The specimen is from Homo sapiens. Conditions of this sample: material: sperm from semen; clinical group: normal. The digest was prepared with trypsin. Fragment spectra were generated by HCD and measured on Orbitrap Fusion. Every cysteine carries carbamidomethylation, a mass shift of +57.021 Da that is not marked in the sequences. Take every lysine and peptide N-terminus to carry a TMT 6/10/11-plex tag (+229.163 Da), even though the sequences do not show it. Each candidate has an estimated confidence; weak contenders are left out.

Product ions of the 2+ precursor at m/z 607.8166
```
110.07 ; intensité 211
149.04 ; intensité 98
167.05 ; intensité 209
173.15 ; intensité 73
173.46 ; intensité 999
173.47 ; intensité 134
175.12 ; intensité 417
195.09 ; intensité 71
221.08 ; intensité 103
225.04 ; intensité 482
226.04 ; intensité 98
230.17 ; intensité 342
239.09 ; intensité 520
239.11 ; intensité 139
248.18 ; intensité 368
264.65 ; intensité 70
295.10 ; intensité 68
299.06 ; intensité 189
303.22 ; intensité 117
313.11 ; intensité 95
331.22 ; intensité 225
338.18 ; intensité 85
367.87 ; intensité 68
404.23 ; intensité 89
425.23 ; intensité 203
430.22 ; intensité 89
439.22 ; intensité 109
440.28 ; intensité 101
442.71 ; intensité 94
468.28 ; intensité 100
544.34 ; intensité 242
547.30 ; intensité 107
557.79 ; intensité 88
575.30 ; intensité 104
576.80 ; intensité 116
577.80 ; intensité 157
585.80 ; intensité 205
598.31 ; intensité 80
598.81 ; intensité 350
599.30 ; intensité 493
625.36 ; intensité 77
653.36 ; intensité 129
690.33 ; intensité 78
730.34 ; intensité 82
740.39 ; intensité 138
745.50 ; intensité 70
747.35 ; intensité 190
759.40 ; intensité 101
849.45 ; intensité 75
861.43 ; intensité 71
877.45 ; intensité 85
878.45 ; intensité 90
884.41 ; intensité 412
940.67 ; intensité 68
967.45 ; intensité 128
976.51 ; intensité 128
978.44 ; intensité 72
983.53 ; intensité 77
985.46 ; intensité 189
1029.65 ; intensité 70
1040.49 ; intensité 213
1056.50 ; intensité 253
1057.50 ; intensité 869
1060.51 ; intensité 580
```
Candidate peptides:
1. THGQSHYR (very high)
Modifications: only the fixed ones
Precursor error: +2.6 ppm
Intensity explained: 33%
Bonds covered: 7 of 7
From protein: Protamine-2 (PRM2, P04554)
Location: 47-54
Protein's organism: Homo sapiens
Observed mass: 1213.619 Da
Peak assignments: 110.07 = imm. H; 175.12 = y(1); 230.17 = intact tag; 303.22 = a(1); 331.22 = b(1); 338.18 = y(2); 430.22 = b(6)-H2O++; 439.22 = b(6)++; 440.28 = a(2); 442.71 = y(7)++; 468.28 = b(2); 598.81 = p-H2O++; 599.30 = p-NH3++; 625.36 = a(4); 653.36 = b(4); 690.33 = y(5); 740.39 = b(5); 747.35 = y(6); 849.45 = a(6); 877.45 = b(6); 878.45 = b(6) isotope; 884.41 = y(7)